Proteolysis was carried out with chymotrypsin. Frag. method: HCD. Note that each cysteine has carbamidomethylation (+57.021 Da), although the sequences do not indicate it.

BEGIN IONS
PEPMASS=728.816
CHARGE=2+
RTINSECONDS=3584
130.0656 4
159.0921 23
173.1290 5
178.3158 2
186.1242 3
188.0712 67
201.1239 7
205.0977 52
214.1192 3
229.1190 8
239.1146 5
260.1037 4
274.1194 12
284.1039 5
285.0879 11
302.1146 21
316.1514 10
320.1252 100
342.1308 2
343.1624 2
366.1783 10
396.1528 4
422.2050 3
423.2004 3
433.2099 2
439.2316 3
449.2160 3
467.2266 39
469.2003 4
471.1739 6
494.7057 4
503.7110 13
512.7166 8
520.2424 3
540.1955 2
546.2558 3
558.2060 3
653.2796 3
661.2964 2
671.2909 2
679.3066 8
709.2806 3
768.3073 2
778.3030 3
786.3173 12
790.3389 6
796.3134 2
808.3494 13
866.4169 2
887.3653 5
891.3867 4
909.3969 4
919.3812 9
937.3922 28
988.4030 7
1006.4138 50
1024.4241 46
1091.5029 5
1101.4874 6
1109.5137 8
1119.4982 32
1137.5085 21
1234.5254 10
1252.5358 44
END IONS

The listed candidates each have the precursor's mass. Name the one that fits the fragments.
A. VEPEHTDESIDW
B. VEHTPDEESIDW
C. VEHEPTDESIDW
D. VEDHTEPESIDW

Selected: B, VEHTPDEESIDW. b and y ions matched: 12 for A, 15 for B, 13 for C and 12 for D.

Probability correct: 0.99
Assigned peaks: {"159.0921": "immonium W", "201.1239": "a2+", "205.0977": "y1+", "229.1190": "b2+", "239.1146": "int. HT", "302.1146": "y2-H2O+", "316.1514": "int. SID", "320.1252": "y2+", "342.1308": "int. PDE", "366.1783": "b3+", "433.2099": "y3+", "439.2316": "a4+", "449.2160": "b4-H2O+", "467.2266": "b4+", "469.2003": "b8++", "471.1739": "int. PDEE", "503.7110": "b9-H2O++", "512.7166": "b9++", "520.2424": "y4+", "558.2060": "int. PDEES", "661.2964": "b6-H2O+", "671.2909": "int. PDEESI", "679.3066": "b6+", "790.3389": "b7-H2O+", "808.3494": "b7+", "909.3969": "a8+", "919.3812": "b8-H2O+", "937.3922": "b8+", "1006.4138": "b9-H2O+", "1024.4241": "b9+", "1109.5137": "a10+", "1119.4982": "b10-H2O+", "1137.5085": "b10+", "1234.5254": "b11-H2O+", "1252.5358": "b11+"}